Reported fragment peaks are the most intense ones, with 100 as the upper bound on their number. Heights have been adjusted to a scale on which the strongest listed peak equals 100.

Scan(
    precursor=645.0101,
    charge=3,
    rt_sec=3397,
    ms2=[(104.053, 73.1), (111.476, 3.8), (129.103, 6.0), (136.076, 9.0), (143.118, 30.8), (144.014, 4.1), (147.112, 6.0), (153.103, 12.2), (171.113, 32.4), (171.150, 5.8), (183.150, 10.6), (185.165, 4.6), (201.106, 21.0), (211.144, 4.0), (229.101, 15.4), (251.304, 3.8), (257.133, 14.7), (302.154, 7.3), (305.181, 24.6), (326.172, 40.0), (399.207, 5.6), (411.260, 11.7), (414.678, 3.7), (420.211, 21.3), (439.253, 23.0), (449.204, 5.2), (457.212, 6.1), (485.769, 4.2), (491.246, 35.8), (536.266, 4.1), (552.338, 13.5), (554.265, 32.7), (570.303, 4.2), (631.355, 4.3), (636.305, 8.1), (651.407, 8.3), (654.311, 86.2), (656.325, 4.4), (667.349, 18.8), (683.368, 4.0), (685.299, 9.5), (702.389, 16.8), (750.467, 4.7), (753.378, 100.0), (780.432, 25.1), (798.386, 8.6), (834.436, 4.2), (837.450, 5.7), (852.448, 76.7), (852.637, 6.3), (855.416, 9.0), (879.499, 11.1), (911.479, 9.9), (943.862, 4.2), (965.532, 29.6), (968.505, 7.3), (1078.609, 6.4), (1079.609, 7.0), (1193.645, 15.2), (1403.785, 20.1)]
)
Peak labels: 147.112 (y1 +K) | 305.181 (y3 +GT) | 420.211 (y4 +D) | 491.246 (y5 +A) | 654.311 (y6 +Y) | 753.378 (y7 +V) | 852.448 (y8 +V) | 965.532 (y9 +L) | 1078.609 (y10 +I) | 1193.645 (y11 +D) | 1403.785 (y13 +PL) | 702.389 (y13²⁺) | 171.113 (b2 +GL) | 302.154 (b3 +M) | 399.207 (b4 +P) | 855.416 (b8) | 968.505 (b9 +I) | 129.103 (y1-H2O) | 636.305 (y6-H2O) | 834.436 (y8-H2O) | 153.103 (b2-H2O) | 143.118 (a2) | 183.150 (int PL-CO) | 201.106 (int MP-CO) | 211.144 (int PL) | 229.101 (int MP) | 326.172 (int PLD) | 439.253 (int PLDI) | 449.204 (int VYAD) | 457.212 (int MPLD) | 552.338 (int PLDIL) | 554.265 (int PMPLD) | 651.407 (int PLDILV) | 667.349 (int PMPLDI) | 104.053 (immonium M) | 136.076 (immonium Y) | 1079.609 (y10 isotope)
Possible peptides: {"GLMPMPLDILVVYADGTK": "99%"}
Precursor mass error: -0.8 ppm; Share of listed intensity explained: 84%; Backbone bonds with an ion: 14 of 17; Protein match: Peptidase M1 membrane alanine aminopeptidase (Celly_1304, F0RH91); Location: 531-548; Observed mass: 1932.008 Da; Cleavage: one end was not made by the enzyme

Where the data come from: Species in the dataset: Cellulophaga lytica and Pseudosulfitobacter pseudonitzschiae. Recorded for this sample: material: cells from agar colonies; medium: RMAR agar (1.2% agar). Protein cleavage by trypsin. MS2 spectra: HCD, acquired on Orbitrap Exploris 480.